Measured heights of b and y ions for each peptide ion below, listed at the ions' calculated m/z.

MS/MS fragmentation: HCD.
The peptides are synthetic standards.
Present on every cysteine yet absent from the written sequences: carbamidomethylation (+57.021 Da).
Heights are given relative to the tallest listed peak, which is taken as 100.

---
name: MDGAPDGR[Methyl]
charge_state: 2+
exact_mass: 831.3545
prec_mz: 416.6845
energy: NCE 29
m_z: [189.135, 229.622, 246.156, 247.075, 304.096, 361.183, 375.133, 458.236, 529.273, 586.294, 701.321]
intensity: [15, 16, 77, 36, 59, 6, 4, 100, 7, 82, 72]
annotation: ["y(1)", "y(4)^2", "y(2)", "b(2)", "b(3)", "y(3)", "b(4)", "y(4)", "y(5)", "y(6)", "y(7)"]

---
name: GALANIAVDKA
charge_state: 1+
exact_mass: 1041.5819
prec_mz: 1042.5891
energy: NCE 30
m_z: [218.150, 242.150, 313.187, 333.177, 427.230, 432.245, 503.282, 540.314, 611.351, 616.366, 710.420, 730.409, 801.446, 825.446, 914.531, 953.541]
intensity: [19, 24, 27, 23, 72, 34, 100, 83, 76, 28, 41, 27, 17, 22, 7, 14]
annotation: ["y(2)", "b(3)", "b(4)", "y(3)", "b(5)", "y(4)", "y(5)", "b(6)", "b(7)", "y(6)", "b(8)", "y(7)", "y(8)", "b(9)", "y(9)", "b(10)"]

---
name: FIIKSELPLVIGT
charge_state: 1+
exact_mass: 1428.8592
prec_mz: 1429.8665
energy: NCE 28
m_z: [261.160, 374.244, 502.339, 589.371, 599.376, 712.460, 718.413, 831.497, 928.535, 1041.634, 1056.630, 1140.703, 1169.714, 1253.787, 1310.808]
intensity: [7, 4, 4, 5, 20, 12, 23, 100, 9, 19, 6, 84, 4, 87, 18]
annotation: ["b(2)", "b(3)", "b(4)", "b(5)", "y(6)", "y(7)", "b(6)", "b(7)", "y(9)", "b(9)", "y(10)", "b(10)", "y(11)", "b(11)", "b(12)"]

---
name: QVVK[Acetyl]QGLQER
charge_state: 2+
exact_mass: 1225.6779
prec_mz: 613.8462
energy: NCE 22
m_z: [175.119, 228.134, 304.162, 327.203, 398.240, 432.220, 450.749, 497.308, 500.283, 545.304, 602.326, 625.367, 730.384, 795.472, 900.490, 923.531, 999.558]
intensity: [9, 33, 18, 30, 11, 31, 55, 16, 64, 7, 100, 11, 94, 6, 53, 3, 71]
annotation: ["y(1)", "b(2)", "y(2)", "b(3)", "b(7)^2", "y(3)", "y(7)^2", "b(4)", "y(8)^2", "y(4)", "y(5)", "b(5)", "y(6)", "b(7)", "y(7)", "b(8)", "y(8)"]

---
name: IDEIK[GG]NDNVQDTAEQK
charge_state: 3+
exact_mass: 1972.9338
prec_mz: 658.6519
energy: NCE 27
m_z: [147.113, 229.118, 275.171, 288.653, 358.161, 404.214, 410.196, 459.730, 471.245, 471.730, 475.251, 528.751, 576.299, 578.286, 631.286, 691.326, 713.383, 752.355, 808.897, 819.384, 827.426, 873.419, 914.421, 918.453, 930.932, 942.453, 1032.496, 1056.496, 1147.523, 1155.564, 1261.566, 1503.703]
intensity: [7, 55, 18, 1, 51, 12, 7, 4, 11, 3, 17, 6, 28, 10, 3, 77, 10, 55, 23, 100, 3, 22, 1, 21, 41, 6, 10, 15, 8, 8, 17, 2]
annotation: ["y(1)", "b(2)", "y(2)", "y(5)^2", "b(3)", "y(3)", "y(7)^2", "y(8)^2", "b(4)", "b(7)^2", "y(4)", "b(8)^2", "y(5)", "b(9)^2", "y(11)^2", "y(6)", "b(5)", "y(12)^2", "y(13)^2", "y(7)", "b(6)", "y(14)^2", "b(15)^2", "y(8)", "y(15)^2", "b(7)", "y(9)", "b(8)", "y(10)", "b(9)", "y(11)", "y(12)"]

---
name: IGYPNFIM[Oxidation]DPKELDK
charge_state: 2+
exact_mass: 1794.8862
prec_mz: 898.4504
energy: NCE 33
m_z: [147.113, 171.113, 262.140, 334.176, 375.224, 431.229, 504.266, 545.272, 552.784, 626.318, 632.361, 683.340, 692.340, 729.414, 731.866, 813.398, 841.908, 844.441, 991.477, 1067.487, 1104.561, 1251.629, 1365.672, 1462.725]
intensity: [15, 7, 15, 6, 12, 2, 13, 2, 1, 7, 3, 8, 5, 100, 48, 6, 2, 11, 19, 4, 14, 11, 6, 10]
annotation: ["y(1)", "b(2)", "y(2)", "b(3)", "y(3)", "b(4)", "y(4)", "b(5)", "y(9)^2", "y(10)^2", "y(5)", "y(11)^2", "b(6)", "y(6)", "y(12)^2", "y(13)^2", "y(14)^2", "y(7)", "y(8)", "b(9)", "y(9)", "y(10)", "y(11)", "y(12)"]